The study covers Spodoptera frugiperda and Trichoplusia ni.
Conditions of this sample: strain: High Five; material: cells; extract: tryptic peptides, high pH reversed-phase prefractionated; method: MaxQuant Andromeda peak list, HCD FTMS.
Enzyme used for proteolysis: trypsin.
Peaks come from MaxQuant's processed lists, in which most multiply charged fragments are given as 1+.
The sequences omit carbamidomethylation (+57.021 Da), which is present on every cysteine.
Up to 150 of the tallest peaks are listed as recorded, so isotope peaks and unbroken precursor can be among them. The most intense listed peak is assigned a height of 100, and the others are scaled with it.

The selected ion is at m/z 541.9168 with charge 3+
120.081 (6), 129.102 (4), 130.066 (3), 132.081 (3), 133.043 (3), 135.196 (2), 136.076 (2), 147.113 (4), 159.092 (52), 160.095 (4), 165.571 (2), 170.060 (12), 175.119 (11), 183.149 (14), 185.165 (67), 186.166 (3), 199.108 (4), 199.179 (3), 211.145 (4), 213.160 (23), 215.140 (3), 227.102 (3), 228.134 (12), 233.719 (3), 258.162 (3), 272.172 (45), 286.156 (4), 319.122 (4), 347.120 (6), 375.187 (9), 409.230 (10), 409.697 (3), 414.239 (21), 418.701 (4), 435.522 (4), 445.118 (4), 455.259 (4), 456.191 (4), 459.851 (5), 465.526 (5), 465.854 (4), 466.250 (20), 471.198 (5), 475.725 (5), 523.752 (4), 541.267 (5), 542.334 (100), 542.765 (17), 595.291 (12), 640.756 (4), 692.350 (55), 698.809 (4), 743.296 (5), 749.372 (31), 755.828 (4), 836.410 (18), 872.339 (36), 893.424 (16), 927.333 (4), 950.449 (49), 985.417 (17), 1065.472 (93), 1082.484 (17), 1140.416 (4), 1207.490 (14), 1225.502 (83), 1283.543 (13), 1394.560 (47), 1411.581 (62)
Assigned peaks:
133.043  C(cam) immonium
159.092  W immonium
160.095  W immonium isotope
175.119  y1
185.165  a2
186.166  a2 isotope
199.108  int. PE-CO
213.160  b2
227.102  int. PE
272.172  y2
319.122  int. WC-CO
347.120  int. WC
375.187  y7^2+
409.230  y3
409.697  y8-H2O^2+
418.701  y8^2+
466.250  y4
471.198  y13^3+
475.725  y10^2+
595.291  y5
692.350  y6
749.372  y7
836.410  y8
893.424  y9
950.449  y10
1065.472  y11
1207.490  y12-H2O
1225.502  y12
1394.560  y13-NH3
1411.581  y13
Peptide candidates:
1. VIWCDGGSGPEGHPR (70%)
2. IVWCDGGSGPEGHPR (20%)
Observed mass: 1622.729 Da